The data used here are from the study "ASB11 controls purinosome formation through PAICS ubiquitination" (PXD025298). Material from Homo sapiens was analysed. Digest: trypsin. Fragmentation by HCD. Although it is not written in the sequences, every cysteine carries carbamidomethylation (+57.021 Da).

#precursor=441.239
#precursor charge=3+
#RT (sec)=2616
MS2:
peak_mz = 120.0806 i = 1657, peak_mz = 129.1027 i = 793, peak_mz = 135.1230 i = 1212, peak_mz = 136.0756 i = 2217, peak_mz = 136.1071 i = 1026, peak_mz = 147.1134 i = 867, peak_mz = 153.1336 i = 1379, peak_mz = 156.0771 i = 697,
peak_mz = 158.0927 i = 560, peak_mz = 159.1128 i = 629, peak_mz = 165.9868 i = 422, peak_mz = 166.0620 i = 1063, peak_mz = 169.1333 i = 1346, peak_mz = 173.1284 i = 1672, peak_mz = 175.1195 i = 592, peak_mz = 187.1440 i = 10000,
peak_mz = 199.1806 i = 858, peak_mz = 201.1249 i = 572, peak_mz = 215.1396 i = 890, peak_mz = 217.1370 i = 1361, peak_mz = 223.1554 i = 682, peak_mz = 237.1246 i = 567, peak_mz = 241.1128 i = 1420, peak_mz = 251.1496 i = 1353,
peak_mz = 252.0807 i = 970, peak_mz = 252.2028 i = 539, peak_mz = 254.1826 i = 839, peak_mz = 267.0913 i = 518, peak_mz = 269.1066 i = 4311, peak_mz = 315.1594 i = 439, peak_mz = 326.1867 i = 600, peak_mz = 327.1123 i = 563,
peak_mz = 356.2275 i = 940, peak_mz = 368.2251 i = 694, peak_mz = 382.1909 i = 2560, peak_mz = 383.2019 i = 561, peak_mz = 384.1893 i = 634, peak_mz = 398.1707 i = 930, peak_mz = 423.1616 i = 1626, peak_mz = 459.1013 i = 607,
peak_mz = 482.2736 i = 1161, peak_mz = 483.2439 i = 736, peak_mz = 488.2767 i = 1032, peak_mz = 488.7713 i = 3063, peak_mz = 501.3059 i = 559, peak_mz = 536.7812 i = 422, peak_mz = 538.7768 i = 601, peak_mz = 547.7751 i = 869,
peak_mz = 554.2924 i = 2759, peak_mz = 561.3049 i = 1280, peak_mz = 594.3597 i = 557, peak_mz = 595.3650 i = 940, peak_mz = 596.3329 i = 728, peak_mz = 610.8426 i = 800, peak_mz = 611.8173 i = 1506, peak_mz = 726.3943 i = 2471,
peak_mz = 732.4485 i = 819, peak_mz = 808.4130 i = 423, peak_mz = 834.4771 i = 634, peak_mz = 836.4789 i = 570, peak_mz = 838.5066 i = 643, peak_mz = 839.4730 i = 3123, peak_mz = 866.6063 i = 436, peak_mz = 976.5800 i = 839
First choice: TIMHLMINNTK[+6.0201] (confidence 0.99)
PTMs: a heavy SILAC label on K11 | Formula: C50[13C]6H98N16O16S2 | Explained intensity: 45% | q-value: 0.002
Labelled peaks: [(153.1336, "y(1)"), (254.1826, "y(2)"), (368.2251, "y(3)"), (482.2736, "y(4)"), (595.3650, "y(5)"), (726.3943, "y(6)"), (839.4730, "y(7)"), (488.7713, "y(8)++"), (326.1867, "y(8)+++"), (554.2924, "y(9)++"), (610.8426, "y(10)++"), (215.1396, "b(2)"), (483.2439, "b(4)"), (596.3329, "b(5)"), (135.1230, "y(1)-H2O"), (136.1071, "y(1)-NH3"), (187.1440, "a(2)"), (382.1909, "int(IMH)")]